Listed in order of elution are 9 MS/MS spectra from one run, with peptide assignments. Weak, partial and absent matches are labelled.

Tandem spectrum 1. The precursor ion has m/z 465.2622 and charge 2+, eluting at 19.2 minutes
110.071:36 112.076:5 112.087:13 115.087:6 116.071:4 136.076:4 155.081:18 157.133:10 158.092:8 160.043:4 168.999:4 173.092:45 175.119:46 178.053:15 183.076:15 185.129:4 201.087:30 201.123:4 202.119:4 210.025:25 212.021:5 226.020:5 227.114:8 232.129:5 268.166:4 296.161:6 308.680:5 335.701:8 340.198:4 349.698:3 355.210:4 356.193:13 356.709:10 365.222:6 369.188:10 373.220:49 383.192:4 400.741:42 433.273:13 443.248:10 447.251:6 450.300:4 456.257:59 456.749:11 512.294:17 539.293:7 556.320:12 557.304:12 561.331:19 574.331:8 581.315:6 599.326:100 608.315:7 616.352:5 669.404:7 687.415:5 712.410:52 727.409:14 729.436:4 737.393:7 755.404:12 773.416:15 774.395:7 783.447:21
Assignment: EALSRPTR
P(correct): 0.98
Competing matches: none close
PTMs: none
Intensity explained: 68%
Residues whose order the peaks leave open: S4-R5, P6-T7
Identified fragments:
m/z 112.087: imm R-NH3
m/z 157.133: internal AL-CO
m/z 158.092: y1-NH3
m/z 173.092: a2
m/z 175.119: y1
m/z 183.076: b2-H2O
m/z 185.129: internal AL
m/z 201.087: b2
m/z 201.123: internal LS
m/z 296.161: b3-H2O
m/z 308.680: y5^2
m/z 355.210: y3-H2O
m/z 356.193: y3-NH3
m/z 356.709: y6-NH3^2
m/z 365.222: y6^2
m/z 373.220: y3
m/z 383.192: b4-H2O
m/z 400.741: y7^2
m/z 456.257: parent-H2O^2
m/z 456.749: parent-NH3^2
m/z 512.294: y4-NH3
m/z 539.293: b5-H2O
m/z 557.304: b5
m/z 599.326: y5-NH3
m/z 616.352: y5
m/z 712.410: y6-NH3
m/z 727.409: a7
m/z 729.436: y6
m/z 737.393: b7-H2O
m/z 755.404: b7
m/z 783.447: y7-NH3

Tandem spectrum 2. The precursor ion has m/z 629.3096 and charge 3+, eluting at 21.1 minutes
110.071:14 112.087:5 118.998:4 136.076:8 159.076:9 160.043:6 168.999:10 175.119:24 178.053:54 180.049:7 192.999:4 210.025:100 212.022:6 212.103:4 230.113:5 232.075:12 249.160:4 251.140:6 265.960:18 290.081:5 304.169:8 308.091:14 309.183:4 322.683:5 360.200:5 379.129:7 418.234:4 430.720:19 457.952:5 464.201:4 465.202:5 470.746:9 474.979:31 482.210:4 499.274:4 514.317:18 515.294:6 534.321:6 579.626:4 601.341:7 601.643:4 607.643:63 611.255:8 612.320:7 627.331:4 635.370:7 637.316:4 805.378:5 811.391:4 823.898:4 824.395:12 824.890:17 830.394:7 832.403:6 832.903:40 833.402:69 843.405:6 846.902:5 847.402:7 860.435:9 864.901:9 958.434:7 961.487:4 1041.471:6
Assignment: (tmtpro)-TQTQM(ox)DSEQRGQR selected as M+1
P(correct): 0.65
Competing matches: something else 0.35
Identified fragments:
m/z 112.087: imm R-NH3
m/z 175.119: y1
m/z 322.683: y5^2
m/z 360.200: y3
m/z 430.720: y7^2
m/z 499.274: y4-NH3
m/z 534.321: b2
m/z 607.643: parent-CH4SO^3
m/z 627.331: y5-NH3
m/z 635.370: b3
m/z 843.405: y7-NH3
m/z 846.902: b12-H2O^2
m/z 847.402: b12-H2O^2 isotope
m/z 860.435: y7
m/z 958.434: y8-NH3
m/z 961.487: b6-CH4SO

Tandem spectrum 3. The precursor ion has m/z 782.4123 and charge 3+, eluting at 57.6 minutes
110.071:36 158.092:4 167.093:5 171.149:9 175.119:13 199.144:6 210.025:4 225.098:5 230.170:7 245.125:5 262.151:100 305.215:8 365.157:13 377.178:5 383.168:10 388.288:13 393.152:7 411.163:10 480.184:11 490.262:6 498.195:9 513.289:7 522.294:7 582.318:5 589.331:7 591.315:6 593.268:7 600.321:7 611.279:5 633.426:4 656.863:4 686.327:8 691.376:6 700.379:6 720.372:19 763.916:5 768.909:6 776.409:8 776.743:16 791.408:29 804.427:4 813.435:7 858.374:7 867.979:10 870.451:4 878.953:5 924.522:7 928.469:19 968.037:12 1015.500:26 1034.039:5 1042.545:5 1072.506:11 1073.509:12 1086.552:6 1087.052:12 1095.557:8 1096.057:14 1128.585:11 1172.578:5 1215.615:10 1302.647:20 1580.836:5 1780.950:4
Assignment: ESGHSLK(tmtpro)SSLSHAMVIDSR
P(correct): 0.99
Competing matches: none close
PTMs: a TMTpro tag on K7
Intensity explained: 75%
Residues whose order the peaks leave open: E1-G3
Identified fragments:
m/z 110.071: imm H
m/z 158.092: y1-NH3
m/z 175.119: y1
m/z 225.098: internal HS
m/z 245.125: y2-NH3
m/z 262.151: y2
m/z 305.215: cleaved tag
m/z 377.178: y3
m/z 383.168: a4
m/z 393.152: b4-H2O
m/z 411.163: b4
m/z 480.184: b5-H2O
m/z 490.262: y4
m/z 498.195: b5
m/z 513.289: b7-H2O^2
m/z 522.294: b7^2
m/z 589.331: y5
m/z 593.268: b6-H2O
m/z 600.321: b9-H2O^2
m/z 611.279: b6
m/z 633.426: internal SLK(tmtpro)
m/z 656.863: b10-H2O^2
m/z 691.376: y16^3
m/z 700.379: b11-H2O^2
m/z 720.372: y6
m/z 768.909: b12-H2O^2
m/z 776.409: parent-H2O^3
m/z 776.743: parent-NH3^3
m/z 791.408: y7
m/z 804.427: b13-H2O^2
m/z 813.435: b13^2
m/z 867.979: y13^2
m/z 878.953: b14^2
m/z 924.522: y14^2
m/z 928.469: y8
m/z 968.037: y15^2
m/z 1015.500: y9
m/z 1034.039: b17-NH3^2
m/z 1042.545: b17^2
m/z 1128.585: y10
m/z 1215.615: y11
m/z 1302.647: y12

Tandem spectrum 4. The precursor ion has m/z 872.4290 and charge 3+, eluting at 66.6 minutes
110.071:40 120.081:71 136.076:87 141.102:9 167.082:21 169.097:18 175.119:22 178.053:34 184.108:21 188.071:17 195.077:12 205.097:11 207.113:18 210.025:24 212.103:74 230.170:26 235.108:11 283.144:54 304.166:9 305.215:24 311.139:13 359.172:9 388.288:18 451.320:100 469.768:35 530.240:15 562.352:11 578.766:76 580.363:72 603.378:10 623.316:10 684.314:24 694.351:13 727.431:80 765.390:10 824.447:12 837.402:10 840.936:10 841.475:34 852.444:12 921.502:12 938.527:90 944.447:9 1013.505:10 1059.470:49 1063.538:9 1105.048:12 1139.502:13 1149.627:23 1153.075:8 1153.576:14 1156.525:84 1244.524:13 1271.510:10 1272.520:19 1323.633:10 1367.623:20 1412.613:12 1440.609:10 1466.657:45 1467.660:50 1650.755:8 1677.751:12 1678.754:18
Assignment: FYPPGC(cam)RVTC(cam)IDPNPNFEK(tmtpro)
P(correct): 0.90
Competing matches: none close
PTMs: carbamidomethylation on C6, carbamidomethylation on C10 and a TMTpro tag on K19
Intensity explained: 56%
Residues whose order the peaks leave open: F1-Y2, P3-D12, P13-N14
Identified fragments:
m/z 120.081: imm F
m/z 136.076: imm Y
m/z 184.108: internal PN-CO
m/z 212.103: internal PN
m/z 283.144: a2
m/z 305.215: cleaved tag
m/z 311.139: b2
m/z 359.172: internal PNF
m/z 451.320: y1
m/z 469.768: y5^2
m/z 562.352: y2-H2O
m/z 580.363: y2
m/z 727.431: y3
m/z 824.447: y4-NH3
m/z 841.475: y4
m/z 921.502: y5-NH3
m/z 938.527: y5
m/z 1149.627: y7
m/z 1153.075: y17^2
m/z 1153.576: y17^2 isotope
m/z 1466.657: b12
m/z 1467.660: b12 isotope
m/z 1677.751: b14
m/z 1678.754: b14 isotope

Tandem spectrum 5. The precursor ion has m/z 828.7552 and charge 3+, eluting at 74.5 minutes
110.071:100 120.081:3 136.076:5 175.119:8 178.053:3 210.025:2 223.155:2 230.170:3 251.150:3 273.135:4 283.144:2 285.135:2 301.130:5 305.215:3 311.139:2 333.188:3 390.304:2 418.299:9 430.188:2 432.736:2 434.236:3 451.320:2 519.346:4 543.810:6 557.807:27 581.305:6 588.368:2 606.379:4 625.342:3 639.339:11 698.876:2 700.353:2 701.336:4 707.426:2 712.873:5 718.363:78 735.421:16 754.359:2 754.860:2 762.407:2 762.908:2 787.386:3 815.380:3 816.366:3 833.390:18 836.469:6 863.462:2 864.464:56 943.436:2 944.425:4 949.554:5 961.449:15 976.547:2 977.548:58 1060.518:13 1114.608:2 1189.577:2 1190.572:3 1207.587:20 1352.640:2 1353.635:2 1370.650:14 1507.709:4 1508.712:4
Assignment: (tmtpro)-ITSEELHYFVQN(deam)HFTSAR
P(correct): 0.99
Competing matches: none close
PTMs: a TMTpro tag on the N-terminus and deamidation on N12
Intensity explained: 95%
Residues whose order the peaks leave open: S16-A17
Identified fragments:
m/z 110.071: imm H
m/z 120.081: imm F
m/z 136.076: imm Y
m/z 175.119: y1
m/z 223.155: internal LH-CO
m/z 251.150: internal LH
m/z 273.135: internal HY-CO
m/z 283.144: internal YF-CO
m/z 285.135: internal HF
m/z 301.130: internal HY
m/z 305.215: cleaved tag
m/z 311.139: internal YF
m/z 333.188: y3
m/z 390.304: a1
m/z 418.299: b1
m/z 434.236: y4
m/z 519.346: b2
m/z 557.807: b7^2
m/z 581.305: y5
m/z 588.368: b3-H2O
m/z 606.379: b3
m/z 639.339: b8^2
m/z 700.353: y6-H2O
m/z 701.336: y6-NH3
m/z 707.426: a4
m/z 712.873: b9^2
m/z 718.363: y6
m/z 735.421: b4
m/z 754.359: y12^2
m/z 754.860: y12^2 isotope
m/z 762.407: b10^2
m/z 762.908: b10^2 isotope
m/z 815.380: y7-H2O
m/z 816.366: y7-NH3
m/z 833.390: y7
m/z 836.469: a5
m/z 864.464: b5
m/z 943.436: y8-H2O
m/z 944.425: y8-NH3
m/z 949.554: a6
m/z 961.449: y8
m/z 977.548: b6
m/z 1060.518: y9
m/z 1114.608: b7
m/z 1189.577: y10-H2O
m/z 1190.572: y10-H2O isotope
m/z 1207.587: y10
m/z 1352.640: y11-H2O
m/z 1353.635: y11-H2O isotope
m/z 1370.650: y11
m/z 1507.709: y12
m/z 1508.712: y12 isotope

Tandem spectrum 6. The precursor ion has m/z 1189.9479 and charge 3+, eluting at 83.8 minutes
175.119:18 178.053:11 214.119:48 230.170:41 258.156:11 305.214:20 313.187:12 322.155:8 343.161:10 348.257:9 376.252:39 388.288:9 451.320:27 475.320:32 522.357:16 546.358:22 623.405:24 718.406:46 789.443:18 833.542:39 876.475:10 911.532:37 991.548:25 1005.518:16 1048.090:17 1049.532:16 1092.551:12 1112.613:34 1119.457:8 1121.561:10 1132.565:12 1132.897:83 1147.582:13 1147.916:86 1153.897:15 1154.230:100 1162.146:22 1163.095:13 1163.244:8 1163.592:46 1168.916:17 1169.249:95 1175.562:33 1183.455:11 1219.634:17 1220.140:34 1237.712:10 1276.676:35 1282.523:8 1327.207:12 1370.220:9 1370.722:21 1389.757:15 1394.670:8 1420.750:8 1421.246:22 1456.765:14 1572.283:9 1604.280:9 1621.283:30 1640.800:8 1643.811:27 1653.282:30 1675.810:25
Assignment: VNVENTATSTILNINEC(cam)VRSDSGPYPLTAK(tmtpro)
P(correct): 0.90
Competing matches: none close
PTMs: carbamidomethylation on C17 and a TMTpro tag on K30
Intensity explained: 22%
Residues whose order the peaks leave open: V1-N2, E4-A7, S9-I11, N13-I14, N15-D21, S22-Y25, P26-L27
Identified fragments:
m/z 214.119: b2
m/z 305.214: cleaved tag
m/z 313.187: b3
m/z 451.320: y1
m/z 522.357: y2
m/z 623.405: y3
m/z 833.542: y5
m/z 1049.532: y16^2
m/z 1163.095: y18^2
m/z 1219.634: y19^2
m/z 1220.140: y19^2 isotope
m/z 1237.712: y9
m/z 1370.220: y22^2
m/z 1370.722: y22^2 isotope
m/z 1420.750: y23^2
m/z 1421.246: y23^2 isotope

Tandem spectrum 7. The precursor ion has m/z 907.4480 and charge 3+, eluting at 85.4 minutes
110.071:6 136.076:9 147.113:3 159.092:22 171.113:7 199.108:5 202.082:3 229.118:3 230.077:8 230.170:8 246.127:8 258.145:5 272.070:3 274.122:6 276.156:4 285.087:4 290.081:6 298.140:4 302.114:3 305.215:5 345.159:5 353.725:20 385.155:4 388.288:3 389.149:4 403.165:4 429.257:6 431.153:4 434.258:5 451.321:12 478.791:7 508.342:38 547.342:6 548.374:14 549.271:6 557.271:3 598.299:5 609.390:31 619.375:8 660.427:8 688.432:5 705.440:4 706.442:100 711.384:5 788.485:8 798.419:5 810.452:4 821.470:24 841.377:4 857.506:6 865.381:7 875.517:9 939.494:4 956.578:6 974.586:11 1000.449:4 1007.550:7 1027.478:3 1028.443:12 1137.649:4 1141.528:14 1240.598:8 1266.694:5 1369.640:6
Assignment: NDGGSPVTHYIVEC(cam)LAWDPTGK(tmtpro)
P(correct): 0.99
Competing matches: none close
PTMs: carbamidomethylation on C14 and a TMTpro tag on K22
Intensity explained: 71%
Residues whose order the peaks leave open: N1-D2, G3-S5, P6-H9, C14-A16
Identified fragments:
m/z 110.071: imm H
m/z 136.076: imm Y
m/z 159.092: imm W
m/z 171.113: internal PT-CO
m/z 199.108: internal PT
m/z 202.082: a2
m/z 229.118: internal VE
m/z 230.077: b2
m/z 246.127: internal C(cam)L-CO
m/z 272.070: internal EC(cam)-H2O
m/z 274.122: internal C(cam)L
m/z 290.081: internal EC(cam)
m/z 302.114: internal WD
m/z 305.215: cleaved tag
m/z 345.159: internal C(cam)LA
m/z 353.725: y4^2
m/z 385.155: internal EC(cam)L-H2O
m/z 389.149: internal VEC(cam)
m/z 403.165: internal EC(cam)L
m/z 431.153: b5
m/z 451.321: y1
m/z 508.342: y2
m/z 598.299: internal PVTHY
m/z 609.390: y3
m/z 688.432: y4-H2O
m/z 706.442: y4
m/z 711.384: internal PVTHYI
m/z 821.470: y5
m/z 865.381: b9
m/z 1000.449: a10
m/z 1007.550: y6
m/z 1028.443: b10
m/z 1141.528: b11
m/z 1240.598: b12
m/z 1369.640: b13

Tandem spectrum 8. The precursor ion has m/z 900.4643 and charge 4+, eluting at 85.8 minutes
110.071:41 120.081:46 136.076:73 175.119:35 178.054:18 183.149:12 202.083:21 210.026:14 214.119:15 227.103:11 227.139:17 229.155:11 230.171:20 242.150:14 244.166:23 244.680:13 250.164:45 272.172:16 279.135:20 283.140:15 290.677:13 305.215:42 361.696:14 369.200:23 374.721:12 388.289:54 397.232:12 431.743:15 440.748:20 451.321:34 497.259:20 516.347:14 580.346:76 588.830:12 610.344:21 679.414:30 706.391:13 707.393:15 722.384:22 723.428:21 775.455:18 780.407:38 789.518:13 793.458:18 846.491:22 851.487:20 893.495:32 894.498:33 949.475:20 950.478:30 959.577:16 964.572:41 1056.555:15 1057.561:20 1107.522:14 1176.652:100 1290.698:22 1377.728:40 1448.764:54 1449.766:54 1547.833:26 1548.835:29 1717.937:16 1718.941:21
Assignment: (tmtpro)-KM(ox)VNSVEGC(cam)ADDALAGLVASNPDLQLLQGHR
P(correct): 0.75
Competing matches: K(tmtpro)M(ox)VNSVEGC(cam)ADDALAGLVASNPDLQLLQGHR 0.25
Identified fragments, taking the likeliest candidate:
m/z 110.071: imm H
m/z 175.119: y1
m/z 202.083: internal NS
m/z 214.119: internal VN
m/z 242.150: internal LQ
m/z 290.677: b2^2
m/z 305.215: cleaved tag
m/z 369.200: y3
m/z 397.232: b4^2
m/z 431.743: b5-H2O^2
m/z 440.748: b5^2
m/z 497.259: y4
m/z 516.347: b2-CH4SO
m/z 580.346: b2
m/z 588.830: y10^2
m/z 610.344: y5
m/z 679.414: b3
m/z 723.428: y6
m/z 775.455: b4-H2O
m/z 793.458: b4
m/z 851.487: y7
m/z 964.572: y8
m/z 1176.652: y10
m/z 1290.698: y11
m/z 1377.728: y12
m/z 1448.764: y13
m/z 1449.766: y13 isotope
m/z 1547.833: y14
m/z 1548.835: y14 isotope
m/z 1717.937: y16
m/z 1718.941: y16 isotope

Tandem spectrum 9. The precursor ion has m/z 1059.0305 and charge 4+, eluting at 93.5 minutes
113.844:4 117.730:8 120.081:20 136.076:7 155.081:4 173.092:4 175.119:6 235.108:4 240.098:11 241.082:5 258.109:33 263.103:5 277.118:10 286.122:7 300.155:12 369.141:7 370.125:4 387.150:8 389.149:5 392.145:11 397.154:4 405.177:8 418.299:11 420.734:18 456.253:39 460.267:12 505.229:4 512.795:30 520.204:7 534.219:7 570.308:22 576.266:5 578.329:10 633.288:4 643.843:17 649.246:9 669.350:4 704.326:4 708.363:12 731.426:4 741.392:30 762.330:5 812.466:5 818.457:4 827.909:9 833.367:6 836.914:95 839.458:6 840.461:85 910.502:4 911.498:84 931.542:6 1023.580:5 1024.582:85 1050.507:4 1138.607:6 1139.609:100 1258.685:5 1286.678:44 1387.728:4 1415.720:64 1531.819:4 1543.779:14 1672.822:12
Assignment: (tmtpro)-ESPLSLYNEELVSMNVQGDYEPIDATGFIN(deam)INSLR
P(correct): 0.10
Competing matches: (tmtpro)-ESPLSLYNEELVSMN(deam)VQGDYEPIDATGFININSLR 0.05; (tmtpro)-ESPLSLYNEELVSMNVQGDYEPIDATGFININ(deam)SLR 0.05; (tmtpro)-ESPLSLYNEELVSMNVQGDYEPIDATGFININSLR selected as M+1 0.05; something else 0.75
Identified fragments, taking the likeliest candidate:
m/z 120.081: imm F
m/z 136.076: imm Y
m/z 175.119: y1
m/z 731.426: b4
m/z 812.466: y7-H2O
m/z 818.457: b5
m/z 931.542: b6
m/z 1531.819: y14

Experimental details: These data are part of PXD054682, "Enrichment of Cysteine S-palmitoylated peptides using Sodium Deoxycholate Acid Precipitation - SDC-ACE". Species listed for the study: Acyrthosiphon pisum and Mus musculus. Conditions of this sample: material: tissue membrane protein fraction (pooled TMT mix of six tissues); tmt channels: kidney, heart, brain, liver, brown adipose tissue, white adipose tissue (2 replicates each), tissue mixture; extract: SDC-ACE enriched de-palmitoylated peptides; method: TMTpro labelling, high pH RP fractionation, Orbitrap Exploris 480, HCD; fraction: high pH fraction 05. Enzyme: trypsin. Fragmented using HCD.